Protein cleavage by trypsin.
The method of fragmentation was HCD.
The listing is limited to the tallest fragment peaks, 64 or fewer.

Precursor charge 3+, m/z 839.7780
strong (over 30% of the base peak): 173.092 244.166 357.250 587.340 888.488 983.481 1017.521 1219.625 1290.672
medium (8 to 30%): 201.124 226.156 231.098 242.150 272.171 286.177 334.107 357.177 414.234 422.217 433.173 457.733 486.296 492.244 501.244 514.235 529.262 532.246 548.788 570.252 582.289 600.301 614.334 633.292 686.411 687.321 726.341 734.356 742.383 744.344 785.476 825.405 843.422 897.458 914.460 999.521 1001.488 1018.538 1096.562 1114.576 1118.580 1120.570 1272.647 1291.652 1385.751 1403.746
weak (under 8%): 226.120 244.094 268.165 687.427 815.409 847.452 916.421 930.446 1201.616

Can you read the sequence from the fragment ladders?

Converting the precursor at m/z 839.7780 (3+) to neutral mass gives 2516.312 Da.

y ions, from the C-terminus, starting at water plus a proton (19.018):
y2 244.166: +225.148 = perhaps K + P (order unknown)
y3 357.250: +113.084 = L/I
y4 486.296: +129.046 = E
y5 587.340: +101.044 = T
y6 686.411: +99.071 = V
y7 785.476: +99.065 = V
y8 888.488: +103.012 = C
y9 1017.521: +129.033 = E
y10 1118.580: +101.059 = T
y11 1219.625: +101.045 = T
y12 1290.672: +71.047 = A
y13 1403.746: +113.074 = L/I
Remainder from the last y ion to MH+: 1113.57 = a stretch of undetermined residues

b series from the N-terminal end, starting value H+ (1.007):
b2 173.092: +172.085 = perhaps A + T (order unknown)
b3 286.177: +113.085 = L/I
b4 414.234: +128.057 = Q
b5 529.262: +115.028 = D
b6 600.301: +71.039 = A
b? 843.422: +243.121 = perhaps D + K, or R + S (order unknown)
b? 914.460: +71.038 = A
b? 1001.488: +87.028 = S
b? 1114.576: +113.088 = L/I

Partial sequence: [gap 172.085]LQDA[gap 243.121]ASLLATTECVVTEL[gap 225.148]. I and L are not distinguished.

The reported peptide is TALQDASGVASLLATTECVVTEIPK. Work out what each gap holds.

172.085: TA, 172.085 by calculation
243.121: SGV, 243.122 by calculation
225.148: PK, 225.148 by calculation
Its calculated mass is 2516.304 Da, and the precursor gives 2516.312.

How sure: very strong
Annotated peaks: 244.166: y2; 1219.625: y11; 173.092: b2; 1017.521: y9; 587.340: y5; 983.481: b11-H2O; 888.488: y8; 1290.672: y12; 357.250: y3; 843.422: b9; 1118.580: y10; 1096.562: b12-H2O; 286.177: b3; 686.411: y6; 1001.488: b11; 242.150: LQ internal; 914.460: b10; 726.341: b8-H2O; 226.156: y2-H2O; 414.234: b4; 357.177: LQD internal; 600.301: b6; 1272.647: y12-H2O; 785.476: y7; 1403.746: y13; 201.124: SL internal; 825.405: b9-H2O; 582.289: b6-H2O; 231.098: TE internal; 1114.576: b12; 334.107: TEC internal; 486.296: y4; 529.262: b5; 433.173: TECV internal; 999.521: y9-H2O; 268.165: b3-H2O; 1201.616: y11-H2O; 244.094: QD internal